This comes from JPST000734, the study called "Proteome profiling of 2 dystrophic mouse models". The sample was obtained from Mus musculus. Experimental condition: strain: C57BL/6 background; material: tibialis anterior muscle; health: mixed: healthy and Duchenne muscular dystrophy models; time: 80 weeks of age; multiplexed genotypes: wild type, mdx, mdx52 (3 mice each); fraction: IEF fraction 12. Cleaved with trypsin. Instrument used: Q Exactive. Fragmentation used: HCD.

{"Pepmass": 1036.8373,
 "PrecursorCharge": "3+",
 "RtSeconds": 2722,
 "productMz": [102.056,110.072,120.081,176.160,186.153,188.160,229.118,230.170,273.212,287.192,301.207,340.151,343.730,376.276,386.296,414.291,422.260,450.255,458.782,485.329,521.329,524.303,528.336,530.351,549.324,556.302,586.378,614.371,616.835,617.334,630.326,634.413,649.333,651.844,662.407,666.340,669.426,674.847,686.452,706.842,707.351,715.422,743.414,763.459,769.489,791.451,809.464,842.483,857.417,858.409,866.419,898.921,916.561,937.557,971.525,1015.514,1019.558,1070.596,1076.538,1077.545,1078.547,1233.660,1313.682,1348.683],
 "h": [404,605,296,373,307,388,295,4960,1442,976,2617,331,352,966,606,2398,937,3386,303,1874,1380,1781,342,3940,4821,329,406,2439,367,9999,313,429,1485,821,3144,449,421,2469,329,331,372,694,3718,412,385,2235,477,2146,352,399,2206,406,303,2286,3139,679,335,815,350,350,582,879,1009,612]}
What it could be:
#1 (tmt)-ALAEEVEVQDGPNDDGEM(ox)FMRPGK(tmt), probability 0.70
#2 (tmt)-ALAEEVEVQDGPNDDGEMFM(ox)RPGK(tmt), probability 0.25
From protein: Cytochrome c1, heme protein, mitochondrial (Cyc1, Q9D0M3); Position in protein: 147-170; Species: Mus musculus
Ions assigned for the first candidate: 376.276 y1, 530.351 y3, 686.452 y4, 343.730 y4 2+, 556.302 y7 2+, 649.333 y9 2+, 706.842 y10 2+, 301.207 b1, 414.291 b2, 485.329 b3, 614.371 b4, 743.414 b5, 842.483 b6, 971.525 b7, 1070.596 b8, 1313.682 b10, 669.426 y4-NH3, 524.303 y7-CH4SO 2+, 1233.660 y9-CH4SO, 617.334 y9-CH4SO 2+, 1348.683 y10-CH4SO, 674.847 y10-CH4SO 2+, 273.212 a1, 386.296 a2, 586.378 a4, 715.422 a5, 1015.514 parent-CH4SO 3+, 102.056 immonium E, 120.081 immonium F, 230.170 intact tag